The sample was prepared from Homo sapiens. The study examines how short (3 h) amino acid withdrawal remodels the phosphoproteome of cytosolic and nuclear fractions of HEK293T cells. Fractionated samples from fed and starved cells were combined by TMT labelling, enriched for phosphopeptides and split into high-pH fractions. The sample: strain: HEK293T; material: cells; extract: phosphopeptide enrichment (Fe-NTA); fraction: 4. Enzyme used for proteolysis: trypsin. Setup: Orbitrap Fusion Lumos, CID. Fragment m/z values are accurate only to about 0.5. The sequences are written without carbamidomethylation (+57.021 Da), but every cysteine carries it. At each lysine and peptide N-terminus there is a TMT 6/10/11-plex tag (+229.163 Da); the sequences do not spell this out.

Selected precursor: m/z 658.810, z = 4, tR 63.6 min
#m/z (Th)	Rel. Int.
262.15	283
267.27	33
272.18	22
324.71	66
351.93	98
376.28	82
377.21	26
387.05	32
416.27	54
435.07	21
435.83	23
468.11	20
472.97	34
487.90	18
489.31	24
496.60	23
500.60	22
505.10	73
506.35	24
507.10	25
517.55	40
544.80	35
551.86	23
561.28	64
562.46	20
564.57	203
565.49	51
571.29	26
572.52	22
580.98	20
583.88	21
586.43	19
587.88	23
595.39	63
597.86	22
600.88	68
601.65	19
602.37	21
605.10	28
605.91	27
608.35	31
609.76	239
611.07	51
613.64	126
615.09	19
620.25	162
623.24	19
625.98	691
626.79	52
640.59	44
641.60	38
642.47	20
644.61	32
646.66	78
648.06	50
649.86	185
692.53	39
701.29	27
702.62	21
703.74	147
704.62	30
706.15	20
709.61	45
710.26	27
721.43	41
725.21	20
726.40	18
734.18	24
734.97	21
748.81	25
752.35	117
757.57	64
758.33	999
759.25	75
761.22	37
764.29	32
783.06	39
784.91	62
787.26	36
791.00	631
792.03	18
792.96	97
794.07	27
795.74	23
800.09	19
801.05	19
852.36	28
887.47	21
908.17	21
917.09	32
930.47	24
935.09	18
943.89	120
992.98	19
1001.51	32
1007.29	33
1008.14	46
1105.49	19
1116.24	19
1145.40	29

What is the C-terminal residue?
R (arginine).

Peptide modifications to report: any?
Yes, the peptide bears phosphorylation on S5.

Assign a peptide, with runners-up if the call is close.
KDELS[Phospho]DWSLAGEDDRDSR
Estimated confidence: very high

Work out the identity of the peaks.
262.15: y2
351.93: b2(2+)
564.57: b6-H3PO4(2+)
613.64: b6(2+)
703.74: y12(2+)
752.35: y13-H2O(2+)
758.33: b9-H3PO4(2+) or b16-H3PO4(3+)
791.00: b16(3+)
943.89: b13-H3PO4(2+)
1001.51: b14-H3PO4(2+)

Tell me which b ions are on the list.
b2, b6 and b16.

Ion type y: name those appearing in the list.
y2 and y12.

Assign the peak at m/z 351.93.
Ion b2(2+) is the peak at m/z 351.93: the first 2 residues (KD), charge 2+.

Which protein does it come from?
RNA-binding protein FXR1 (FXR1, P51114), residues 416 to 433.